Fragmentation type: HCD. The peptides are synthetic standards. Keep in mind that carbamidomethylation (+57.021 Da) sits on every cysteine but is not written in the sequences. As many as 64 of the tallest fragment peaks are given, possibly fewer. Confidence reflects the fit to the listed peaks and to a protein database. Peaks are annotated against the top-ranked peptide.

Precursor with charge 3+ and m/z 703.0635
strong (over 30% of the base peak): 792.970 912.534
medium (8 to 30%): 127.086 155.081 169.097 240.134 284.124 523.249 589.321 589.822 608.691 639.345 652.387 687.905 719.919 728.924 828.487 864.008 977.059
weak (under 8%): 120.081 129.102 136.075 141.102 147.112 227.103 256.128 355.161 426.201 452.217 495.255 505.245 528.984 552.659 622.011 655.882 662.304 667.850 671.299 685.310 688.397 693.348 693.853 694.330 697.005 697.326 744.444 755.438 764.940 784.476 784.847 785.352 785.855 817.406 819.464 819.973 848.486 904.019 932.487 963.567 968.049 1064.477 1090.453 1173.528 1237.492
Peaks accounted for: [(147.112, "y1 +K"), (963.567, "y9"), (652.387, "y12++ +PSR"), (687.905, "y13++ +A"), (744.444, "y14++ +L"), (792.970, "y15++ +P"), (828.487, "y16++ +A"), (864.008, "y17++ +A"), (912.534, "y18++ +P"), (608.691, "y18+++"), (977.059, "y19++ +E"), (155.081, "b2 +GP"), (284.124, "b3 +E"), (452.217, "b5 +PA"), (523.249, "b6 +A"), (129.102, "y1-H2O"), (819.973, "y16-NH3++"), (904.019, "y18-NH3++"), (968.049, "y19-H2O++"), (505.245, "b6-H2O"), (127.086, "a2"), (256.128, "a3"), (495.255, "a6"), (141.102, "int(PA-CO)"), (169.097, "int(PA)"), (227.103, "int(PE)"), (240.134, "int(PAA)")]
Best candidate: GPEPAAPLAPSRPPPALGRQK (very strong, 99%)
Cleavages seen: 10 of 20
Stretches of unproven order: G1-P2, P10-R12, P13-Q20